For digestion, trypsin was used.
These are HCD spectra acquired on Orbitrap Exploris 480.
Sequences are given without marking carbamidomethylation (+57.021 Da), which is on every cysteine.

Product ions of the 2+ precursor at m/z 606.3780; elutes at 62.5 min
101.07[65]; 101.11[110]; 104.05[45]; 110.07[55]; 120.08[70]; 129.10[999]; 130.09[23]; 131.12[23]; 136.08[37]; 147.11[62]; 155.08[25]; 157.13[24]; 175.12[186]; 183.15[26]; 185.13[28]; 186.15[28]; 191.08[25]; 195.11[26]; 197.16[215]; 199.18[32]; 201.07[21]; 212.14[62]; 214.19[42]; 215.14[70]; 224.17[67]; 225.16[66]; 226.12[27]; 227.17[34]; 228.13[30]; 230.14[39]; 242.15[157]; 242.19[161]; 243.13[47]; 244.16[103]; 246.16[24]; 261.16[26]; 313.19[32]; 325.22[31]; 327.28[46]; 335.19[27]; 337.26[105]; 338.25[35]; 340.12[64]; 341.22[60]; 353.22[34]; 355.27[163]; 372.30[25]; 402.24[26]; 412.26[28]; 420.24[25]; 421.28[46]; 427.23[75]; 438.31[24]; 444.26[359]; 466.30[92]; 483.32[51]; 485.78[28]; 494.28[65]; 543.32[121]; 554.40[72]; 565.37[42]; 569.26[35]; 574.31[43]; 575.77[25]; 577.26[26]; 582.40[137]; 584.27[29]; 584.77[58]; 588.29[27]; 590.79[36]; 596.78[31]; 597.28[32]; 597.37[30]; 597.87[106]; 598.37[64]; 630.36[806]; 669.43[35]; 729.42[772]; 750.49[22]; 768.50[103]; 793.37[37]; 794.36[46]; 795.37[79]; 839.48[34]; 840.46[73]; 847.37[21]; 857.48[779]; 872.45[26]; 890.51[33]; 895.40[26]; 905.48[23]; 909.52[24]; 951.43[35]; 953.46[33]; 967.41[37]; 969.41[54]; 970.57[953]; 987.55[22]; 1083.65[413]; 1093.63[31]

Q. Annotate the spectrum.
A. 970.57: y9+, 630.36: y6+, 857.48: y8+, 729.42: y7+, 1083.65: y10+, 444.26: y4+, 175.12: y1+, 355.27: b3+, 242.19: b2+, 242.15: int(LQ), 582.40: b5+, 543.32: y5+, 101.11: a1+, 337.26: b3-H2O+, 768.50: b7+, 466.30: b4-NH3+, 427.23: y4-NH3+, 840.46: y8-NH3+, 554.40: a5+, 224.17: b2-H2O+, 225.16: b2-NH3+, 101.07: imm. Q, 341.22: int(LQV), 483.32: b4+, 327.28: a3+, 565.37: b5-NH3+, 214.19: a2+, 669.43: b6+, 839.48: y8-H2O+, 227.17: int(LL), 199.18: int(LL-CO), 597.37: precursor-H2O++, 228.13: int(QV), 485.78: y9++, 420.24: y8-H2O++, 246.16: y2+, 750.49: b7-H2O+

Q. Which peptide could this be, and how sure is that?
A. KLLQVSVPTAR
Est. probability: 0.99

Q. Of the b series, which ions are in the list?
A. b2, b3, b4, b5, b6 and b7.

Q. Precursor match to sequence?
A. m/z (calc) = 606.3772; error = +1.4 ppm.